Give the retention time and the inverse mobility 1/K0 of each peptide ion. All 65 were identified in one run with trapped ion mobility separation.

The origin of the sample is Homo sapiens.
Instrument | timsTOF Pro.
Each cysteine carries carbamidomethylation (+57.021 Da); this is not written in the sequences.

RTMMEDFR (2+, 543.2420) RT 30.8 min; 1/K0 = 0.881
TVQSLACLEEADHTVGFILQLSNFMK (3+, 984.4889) RT 107.8 min; 1/K0 = 1.070
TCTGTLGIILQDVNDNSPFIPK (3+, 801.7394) RT 99.2 min; 1/K0 = 0.995
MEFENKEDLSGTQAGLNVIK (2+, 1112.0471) RT 57.7 min; 1/K0 = 1.261
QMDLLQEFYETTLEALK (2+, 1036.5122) RT 111.4 min; 1/K0 = 1.211
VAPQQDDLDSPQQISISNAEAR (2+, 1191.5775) RT 52.9 min; 1/K0 = 1.269
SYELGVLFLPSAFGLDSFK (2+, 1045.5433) RT 108.6 min; 1/K0 = 1.214
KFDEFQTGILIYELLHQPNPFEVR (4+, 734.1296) RT 105.0 min; 1/K0 = 0.952
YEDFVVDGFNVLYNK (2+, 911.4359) RT 87.7 min; 1/K0 = 1.149
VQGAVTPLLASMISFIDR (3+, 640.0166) RT 108.8 min; 1/K0 = 0.953
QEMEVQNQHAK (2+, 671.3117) RT 11.4 min; 1/K0 = 0.966
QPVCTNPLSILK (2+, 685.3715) RT 66.9 min; 1/K0 = 1.010
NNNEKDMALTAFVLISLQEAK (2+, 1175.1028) RT 94.0 min; 1/K0 = 1.309
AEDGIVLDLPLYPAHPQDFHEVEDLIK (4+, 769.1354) RT 96.0 min; 1/K0 = 1.005
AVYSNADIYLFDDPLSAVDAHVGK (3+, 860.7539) RT 89.2 min; 1/K0 = 1.025
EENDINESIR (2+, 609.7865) RT 29.1 min; 1/K0 = 0.940
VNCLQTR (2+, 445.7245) RT 14.6 min; 1/K0 = 0.803
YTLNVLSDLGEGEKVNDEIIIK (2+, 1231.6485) RT 83.5 min; 1/K0 = 1.334
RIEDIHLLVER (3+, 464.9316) RT 46.5 min; 1/K0 = 0.815
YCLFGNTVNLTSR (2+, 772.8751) RT 67.2 min; 1/K0 = 1.047
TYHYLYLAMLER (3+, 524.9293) RT 69.5 min; 1/K0 = 0.800
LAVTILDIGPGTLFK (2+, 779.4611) RT 100.6 min; 1/K0 = 1.054
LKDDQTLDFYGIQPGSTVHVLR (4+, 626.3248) RT 67.4 min; 1/K0 = 0.915
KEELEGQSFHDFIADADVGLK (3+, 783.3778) RT 68.4 min; 1/K0 = 0.951
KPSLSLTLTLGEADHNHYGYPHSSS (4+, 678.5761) RT 53.5 min; 1/K0 = 0.927
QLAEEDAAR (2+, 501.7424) RT 18.7 min; 1/K0 = 0.847
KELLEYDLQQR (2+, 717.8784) RT 43.2 min; 1/K0 = 0.995
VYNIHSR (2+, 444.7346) RT 10.3 min; 1/K0 = 0.820
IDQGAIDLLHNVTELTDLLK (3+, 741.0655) RT 106.4 min; 1/K0 = 0.920
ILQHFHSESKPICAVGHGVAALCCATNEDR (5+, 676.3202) RT 48.0 min; 1/K0 = 0.960
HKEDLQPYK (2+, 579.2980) RT 12.4 min; 1/K0 = 0.895
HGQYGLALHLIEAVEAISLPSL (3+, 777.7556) RT 109.0 min; 1/K0 = 0.940
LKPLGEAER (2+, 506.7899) RT 20.5 min; 1/K0 = 0.865
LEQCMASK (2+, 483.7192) RT 15.1 min; 1/K0 = 0.842
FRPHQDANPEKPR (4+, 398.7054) RT 13.5 min; 1/K0 = 0.763
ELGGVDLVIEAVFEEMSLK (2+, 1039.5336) RT 114.5 min; 1/K0 = 1.214
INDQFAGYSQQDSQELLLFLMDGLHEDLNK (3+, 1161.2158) RT 106.8 min; 1/K0 = 1.285
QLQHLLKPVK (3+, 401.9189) RT 25.0 min; 1/K0 = 0.758
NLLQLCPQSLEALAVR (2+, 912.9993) RT 90.8 min; 1/K0 = 1.132
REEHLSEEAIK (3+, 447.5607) RT 19.1 min; 1/K0 = 0.822
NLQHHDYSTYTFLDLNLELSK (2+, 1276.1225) RT 76.8 min; 1/K0 = 1.347
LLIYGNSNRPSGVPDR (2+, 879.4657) RT 42.1 min; 1/K0 = 1.154
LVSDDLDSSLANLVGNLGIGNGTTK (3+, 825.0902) RT 102.3 min; 1/K0 = 1.050
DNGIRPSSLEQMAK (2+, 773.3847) RT 43.9 min; 1/K0 = 1.041
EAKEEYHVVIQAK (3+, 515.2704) RT 27.5 min; 1/K0 = 0.830
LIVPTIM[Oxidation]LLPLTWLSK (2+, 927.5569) RT 110.4 min; 1/K0 = 1.154
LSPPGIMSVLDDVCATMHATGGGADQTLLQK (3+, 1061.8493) RT 102.7 min; 1/K0 = 1.073
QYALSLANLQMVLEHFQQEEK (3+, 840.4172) RT 101.1 min; 1/K0 = 0.992
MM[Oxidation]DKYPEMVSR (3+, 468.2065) RT 31.0 min; 1/K0 = 0.835
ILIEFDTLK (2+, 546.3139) RT 70.9 min; 1/K0 = 0.889
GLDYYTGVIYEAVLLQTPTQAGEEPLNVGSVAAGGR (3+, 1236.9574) RT 104.7 min; 1/K0 = 1.239
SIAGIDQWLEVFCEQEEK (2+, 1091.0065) RT 101.9 min; 1/K0 = 1.204
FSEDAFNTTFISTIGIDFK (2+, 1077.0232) RT 101.3 min; 1/K0 = 1.239
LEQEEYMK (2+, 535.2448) RT 27.4 min; 1/K0 = 0.891
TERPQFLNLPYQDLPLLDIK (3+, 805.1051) RT 98.1 min; 1/K0 = 0.962
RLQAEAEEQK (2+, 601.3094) RT 7.5 min; 1/K0 = 0.922
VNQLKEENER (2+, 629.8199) RT 10.4 min; 1/K0 = 0.938
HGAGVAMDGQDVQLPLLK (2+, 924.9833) RT 66.2 min; 1/K0 = 1.155
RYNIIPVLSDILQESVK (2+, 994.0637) RT 97.1 min; 1/K0 = 1.225
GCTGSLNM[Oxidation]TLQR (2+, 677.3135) RT 30.3 min; 1/K0 = 0.960
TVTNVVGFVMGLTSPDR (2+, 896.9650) RT 98.1 min; 1/K0 = 1.117
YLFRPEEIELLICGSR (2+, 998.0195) RT 90.1 min; 1/K0 = 1.201
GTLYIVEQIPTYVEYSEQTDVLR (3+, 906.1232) RT 98.4 min; 1/K0 = 1.012
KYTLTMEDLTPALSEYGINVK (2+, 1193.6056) RT 83.7 min; 1/K0 = 1.314
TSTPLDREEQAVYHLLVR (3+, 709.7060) RT 78.7 min; 1/K0 = 0.977